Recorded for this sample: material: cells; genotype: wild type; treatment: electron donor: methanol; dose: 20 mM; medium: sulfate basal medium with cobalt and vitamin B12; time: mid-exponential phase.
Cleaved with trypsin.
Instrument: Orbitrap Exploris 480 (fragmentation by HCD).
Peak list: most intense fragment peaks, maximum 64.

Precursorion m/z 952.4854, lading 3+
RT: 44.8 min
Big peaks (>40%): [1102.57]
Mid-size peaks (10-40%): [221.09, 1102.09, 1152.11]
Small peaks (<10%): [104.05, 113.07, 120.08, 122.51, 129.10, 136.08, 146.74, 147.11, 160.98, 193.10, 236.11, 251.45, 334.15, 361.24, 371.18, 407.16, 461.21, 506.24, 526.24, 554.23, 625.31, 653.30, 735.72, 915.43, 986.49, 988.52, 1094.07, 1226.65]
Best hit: GYADFVPMGASTIPLRGSEDIMWTIK
Est. probability: 60%
Runners-up: another sequence or form, 40%
Precursor neutral mass: 2854.434 Da
Assigned peaks: 104.05 [Imm-M] | 120.08 [Imm-F] | 129.10 [y1-H2O+] | 136.08 [Imm-Y] | 147.11 [y1+] | 193.10 [a2+] | 221.09 [b2+] | 361.24 [y3+] | 407.16 [b4+] | 526.24 [a5+] | 554.23 [b5+] | 653.30 [b6+] | 1102.09 [y20++]